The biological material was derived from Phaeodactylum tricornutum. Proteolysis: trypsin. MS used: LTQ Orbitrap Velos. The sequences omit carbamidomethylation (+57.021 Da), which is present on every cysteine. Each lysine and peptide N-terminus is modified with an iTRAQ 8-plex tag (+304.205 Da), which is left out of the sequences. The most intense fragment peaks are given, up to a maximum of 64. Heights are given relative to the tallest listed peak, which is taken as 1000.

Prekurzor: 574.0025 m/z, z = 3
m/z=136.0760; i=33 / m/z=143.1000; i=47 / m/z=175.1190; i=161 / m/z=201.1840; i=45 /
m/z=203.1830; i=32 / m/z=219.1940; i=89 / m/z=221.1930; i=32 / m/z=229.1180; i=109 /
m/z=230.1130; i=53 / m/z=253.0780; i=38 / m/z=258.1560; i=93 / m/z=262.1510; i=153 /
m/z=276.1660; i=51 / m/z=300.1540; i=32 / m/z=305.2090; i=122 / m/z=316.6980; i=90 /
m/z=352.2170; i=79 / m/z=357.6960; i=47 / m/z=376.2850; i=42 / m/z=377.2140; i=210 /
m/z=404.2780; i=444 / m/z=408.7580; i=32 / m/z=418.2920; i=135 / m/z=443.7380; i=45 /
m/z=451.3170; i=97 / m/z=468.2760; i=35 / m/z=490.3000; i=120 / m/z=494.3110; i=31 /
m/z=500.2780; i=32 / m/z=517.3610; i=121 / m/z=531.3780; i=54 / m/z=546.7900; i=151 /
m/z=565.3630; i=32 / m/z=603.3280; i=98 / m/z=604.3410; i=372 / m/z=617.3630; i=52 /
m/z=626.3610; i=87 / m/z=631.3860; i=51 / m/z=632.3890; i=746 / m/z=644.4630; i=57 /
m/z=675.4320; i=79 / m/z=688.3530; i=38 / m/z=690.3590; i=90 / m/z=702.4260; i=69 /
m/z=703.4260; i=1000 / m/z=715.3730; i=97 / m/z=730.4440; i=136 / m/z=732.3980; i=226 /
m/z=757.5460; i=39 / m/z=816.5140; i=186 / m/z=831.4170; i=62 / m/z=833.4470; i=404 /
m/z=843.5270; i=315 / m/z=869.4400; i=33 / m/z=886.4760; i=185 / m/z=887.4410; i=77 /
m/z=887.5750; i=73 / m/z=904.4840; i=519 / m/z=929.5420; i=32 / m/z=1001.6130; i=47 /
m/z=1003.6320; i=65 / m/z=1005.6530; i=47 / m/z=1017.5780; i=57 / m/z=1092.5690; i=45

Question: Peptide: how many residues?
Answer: The peptide is 13 residues long.

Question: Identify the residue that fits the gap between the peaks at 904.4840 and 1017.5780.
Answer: The peaks are 113.0940 apart, matching leucine or isoleucine (L/I) with residue mass 113.0841.

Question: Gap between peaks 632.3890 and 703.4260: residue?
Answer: Observed 71.0370, residue mass 71.0371, matched to alanine (A).

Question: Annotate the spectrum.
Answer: 703.43 -> b4+; 632.39 -> b3+; 904.48 -> y8+; 404.28 -> b1+; 833.45 -> y7+; 604.34 -> y5+; 732.40 -> y6+; 377.21 -> y3+; 816.51 -> b5+; 886.48 -> y8-H2O+; 175.12 -> y1+; 517.36 -> b2+; 490.30 -> y4+; 229.12 -> internal ID; 715.37 -> y6-NH3+; 258.16 -> y2-H2O+; 675.43 -> a4+; 1017.58 -> y9+; 230.11 -> internal TQ; 276.17 -> y2+; 357.70 -> y6-H2O++; 443.74 -> y8-H2O++; 376.29 -> a1+; 300.15 -> internal IDA; 500.28 -> y9-H2O++

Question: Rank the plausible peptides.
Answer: VIDAIATQNITTR
Estimated probability: 99%

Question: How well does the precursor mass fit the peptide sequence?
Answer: The mass error is +1.3 ppm, as the calculated m/z is 574.0017.

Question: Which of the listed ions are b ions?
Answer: b1, b2, b3, b4 and b5.